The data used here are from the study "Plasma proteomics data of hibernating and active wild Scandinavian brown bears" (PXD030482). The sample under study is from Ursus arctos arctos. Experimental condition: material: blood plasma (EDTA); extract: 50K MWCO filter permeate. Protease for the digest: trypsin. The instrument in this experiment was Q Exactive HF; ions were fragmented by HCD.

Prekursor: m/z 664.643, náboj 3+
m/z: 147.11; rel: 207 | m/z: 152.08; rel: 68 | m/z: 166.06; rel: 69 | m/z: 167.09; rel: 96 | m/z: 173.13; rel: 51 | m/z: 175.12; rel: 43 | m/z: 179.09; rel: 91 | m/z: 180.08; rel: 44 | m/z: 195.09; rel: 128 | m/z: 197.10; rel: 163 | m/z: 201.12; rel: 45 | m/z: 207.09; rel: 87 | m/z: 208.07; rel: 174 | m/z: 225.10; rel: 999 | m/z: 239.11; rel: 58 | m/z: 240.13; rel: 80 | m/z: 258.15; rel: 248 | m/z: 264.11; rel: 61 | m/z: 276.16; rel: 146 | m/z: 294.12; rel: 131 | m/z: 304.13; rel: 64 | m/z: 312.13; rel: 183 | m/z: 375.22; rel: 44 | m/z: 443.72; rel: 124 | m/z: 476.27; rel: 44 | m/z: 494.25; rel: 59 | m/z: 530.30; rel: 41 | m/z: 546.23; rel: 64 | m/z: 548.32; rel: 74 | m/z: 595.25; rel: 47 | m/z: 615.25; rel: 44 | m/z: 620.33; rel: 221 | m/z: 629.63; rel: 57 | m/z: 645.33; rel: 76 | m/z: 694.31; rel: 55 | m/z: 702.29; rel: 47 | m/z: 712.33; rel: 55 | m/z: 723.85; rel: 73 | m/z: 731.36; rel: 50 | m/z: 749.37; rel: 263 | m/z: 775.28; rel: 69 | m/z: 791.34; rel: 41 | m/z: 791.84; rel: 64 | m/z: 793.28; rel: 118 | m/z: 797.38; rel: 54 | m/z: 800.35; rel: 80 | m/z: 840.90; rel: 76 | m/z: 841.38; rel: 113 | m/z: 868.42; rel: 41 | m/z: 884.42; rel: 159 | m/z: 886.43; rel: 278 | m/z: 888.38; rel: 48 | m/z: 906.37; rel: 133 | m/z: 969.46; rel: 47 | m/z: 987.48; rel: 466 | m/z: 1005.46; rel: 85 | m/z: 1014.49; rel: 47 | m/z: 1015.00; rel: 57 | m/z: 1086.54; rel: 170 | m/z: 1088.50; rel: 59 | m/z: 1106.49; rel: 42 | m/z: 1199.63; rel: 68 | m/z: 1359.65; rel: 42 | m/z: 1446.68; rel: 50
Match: SHSSFSC(+57.02)LVTHEGSTVEK [99%]
Bonds covered: 15 of 17
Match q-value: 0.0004
Precursor neutral mass: 1990.907 Da
Residues the ladder does not order: S1-H2, G13-S14
Annotation: b2 (225.10), y9 (987.48), y8 (886.43), y7 (749.37), y2-18 (258.15), y6 (620.33), y1 (147.11), b3 (312.13), y10 (1086.54), a2 (197.10), y16^2 (884.42), y2 (276.16), b8 (906.37), b3-18 (294.12), y8^2 (443.72), b7 (793.28), b2-18 (207.09), b9 (1005.46), b15-18^2 (800.35), y15^2 (840.90), y13^2 (723.85), b7-18 (775.28), y11 (1199.63), b5 (546.23), internal-TH (239.11), y14^2 (797.38), internal-VT-28 (173.13), y13 (1446.68), y7-18 (731.36), y9-18 (969.46), internal-VT (201.12), y4 (476.27), b6-18 (615.25), y3 (375.22), b10 (1106.49), y12 (1359.65), y8-18 (868.42)